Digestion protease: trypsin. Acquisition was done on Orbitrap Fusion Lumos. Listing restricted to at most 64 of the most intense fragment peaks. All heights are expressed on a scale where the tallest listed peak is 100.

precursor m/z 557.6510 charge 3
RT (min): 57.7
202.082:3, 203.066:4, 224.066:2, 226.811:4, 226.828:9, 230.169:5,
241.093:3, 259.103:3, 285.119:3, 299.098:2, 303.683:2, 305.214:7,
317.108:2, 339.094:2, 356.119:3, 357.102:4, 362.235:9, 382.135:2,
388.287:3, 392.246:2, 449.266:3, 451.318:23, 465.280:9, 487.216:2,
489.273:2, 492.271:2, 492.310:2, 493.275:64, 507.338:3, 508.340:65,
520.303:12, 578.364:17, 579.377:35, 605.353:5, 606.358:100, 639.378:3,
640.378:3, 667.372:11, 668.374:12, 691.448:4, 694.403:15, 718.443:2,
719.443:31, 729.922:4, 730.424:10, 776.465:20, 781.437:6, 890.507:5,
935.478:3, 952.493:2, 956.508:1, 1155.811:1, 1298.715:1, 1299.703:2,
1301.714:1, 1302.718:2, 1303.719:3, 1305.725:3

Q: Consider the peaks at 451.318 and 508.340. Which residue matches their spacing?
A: The distance between the peaks is 57.022, which fits the residue mass of glycine (G), 57.021.

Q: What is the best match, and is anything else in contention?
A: [+304.2071]-GMIIGNSDAGK[+304.2071]
Confidence in the match: firm
Other contenders: none found

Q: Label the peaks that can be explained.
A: 202.082 = internal NS; 203.066 = internal SD; 241.093 = internal GNS-H2O; 259.103 = internal GNS; 299.098 = internal NSD-H2O; 305.214 = cleaved tag; 317.108 = internal NSD; 362.235 = b1; 451.318 = y1; 465.280 = a2; 493.275 = b2; 508.340 = y2; 578.364 = a3; 579.377 = y3; 606.358 = b3; 691.448 = a4; 694.403 = y4; 719.443 = b4; 776.465 = b5; 781.437 = y5; 890.507 = b6; 935.478 = y7-NH3; 952.493 = y7

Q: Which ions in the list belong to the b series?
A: b1, b2, b3, b4, b5 and b6.

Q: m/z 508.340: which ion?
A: The ion at m/z 508.340 is y2, corresponding to the last 2 residues (GK), charge 1+.